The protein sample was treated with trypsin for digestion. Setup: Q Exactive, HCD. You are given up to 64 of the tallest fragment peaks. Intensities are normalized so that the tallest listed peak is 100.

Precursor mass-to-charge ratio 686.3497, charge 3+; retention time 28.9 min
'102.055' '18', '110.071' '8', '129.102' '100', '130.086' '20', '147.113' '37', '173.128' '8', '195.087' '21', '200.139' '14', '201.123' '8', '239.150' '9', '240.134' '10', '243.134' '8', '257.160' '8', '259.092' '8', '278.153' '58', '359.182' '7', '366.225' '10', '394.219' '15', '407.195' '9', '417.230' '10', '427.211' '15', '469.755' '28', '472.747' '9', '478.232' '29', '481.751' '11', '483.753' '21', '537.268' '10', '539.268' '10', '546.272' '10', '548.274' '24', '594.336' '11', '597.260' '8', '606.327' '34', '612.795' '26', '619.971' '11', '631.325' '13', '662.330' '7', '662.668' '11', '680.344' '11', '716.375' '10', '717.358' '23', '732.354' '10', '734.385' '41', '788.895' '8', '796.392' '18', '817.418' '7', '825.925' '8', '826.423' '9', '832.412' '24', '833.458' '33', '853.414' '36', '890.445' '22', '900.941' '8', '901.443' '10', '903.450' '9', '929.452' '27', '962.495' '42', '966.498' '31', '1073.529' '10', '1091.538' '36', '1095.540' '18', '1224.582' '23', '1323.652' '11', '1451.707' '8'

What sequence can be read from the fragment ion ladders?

Precursor (3+) at m/z 686.3497: neutral mass 2056.027 Da.

y series read C-terminus first; origin at water plus a proton (19.018):
y1 147.113: +128.095 = K
y2 278.153: +131.040 = M
y3 407.195: +129.042 = E
y4 478.232: +71.037 = A
y5 606.327: +128.095 = K
y6 734.385: +128.058 = Q
y7 833.458: +99.073 = V
y8 962.495: +129.037 = E
y9 1091.538: +129.043 = E
Gap from the last y ion to MH+: 965.50 = a stretch that the mass alone does not identify

b ladder as read from the N-terminus, with a proton (1.007) as the base:
b2 200.139: +199.132 = a gap that fits A + K (order open)
b3 257.160: +57.021 = G
b4 394.219: +137.059 = H
b6 594.336: +200.117 = a gap that fits L/I + S, or T + V (order open)
b8 796.392: +202.056 = a gap that fits D + S (order open)
b9 853.414: +57.022 = G
b10 966.498: +113.084 = L/I
b11 1095.540: +129.042 = E
b12 1224.582: +129.042 = E
b13 1323.652: +99.070 = V
b14 1451.707: +128.055 = Q

These singly charged ions give only part of the sequence: [199.132 Da]GH[200.117 Da][202.056 Da]GLEEVQKAEMK. I and L are not distinguished.

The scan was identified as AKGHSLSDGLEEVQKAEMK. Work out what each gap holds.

199.132: AK, 199.132 by calculation
200.117: SL, 200.116 by calculation
202.056: SD, 202.059 by calculation
The peptide's calculated mass is 2056.026 Da.

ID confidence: 99%
Peak annotations: 147.113 is y(1); 278.153 is y(2); 407.195 is y(3); 478.232 is y(4); 606.327 is y(5); 734.385 is y(6); 833.458 is y(7); 417.230 is y(7)++; 962.495 is y(8); 481.751 is y(8)++; 1091.538 is y(9); 546.272 is y(9)++; 631.325 is y(11)++; 732.354 is y(13)++; 788.895 is y(14)++; 832.412 is y(15)++; 900.941 is y(16)++; 929.452 is y(17)++; 619.971 is y(17)+++; 662.668 is y(18)+++; 200.139 is b(2); 257.160 is b(3); 394.219 is b(4); 594.336 is b(6); 796.392 is b(8); 853.414 is b(9); 427.211 is b(9)++; 966.498 is b(10); 483.753 is b(10)++; 1095.540 is b(11); 548.274 is b(11)++; 1224.582 is b(12); 612.795 is b(12)++; 1323.652 is b(13); 662.330 is b(13)++; 1451.707 is b(14); 825.925 is b(16)++; 890.445 is b(17)++; 129.102 is y(1)-H2O; 130.086 is y(1)-NH3; 716.375 is y(6)-H2O; 717.358 is y(6)-NH3; 359.182 is y(6)-NH3++; 472.747 is y(8)-H2O++; 1073.529 is y(9)-H2O; 537.268 is y(9)-H2O++; 239.150 is b(3)-H2O; 240.134 is b(3)-NH3; 539.268 is b(11)-H2O++; 817.418 is b(16)-NH3++; 366.225 is a(4); 680.344 is p-H2O+++; 173.128 is SL-CO internal; 195.087 is GH internal; 201.123 is SL internal; 243.134 is LE internal; 259.092 is EE internal; 102.055 is E immonium; 110.071 is H immonium; 826.423 is b(16)++ isotope; 901.443 is y(16)++ isotope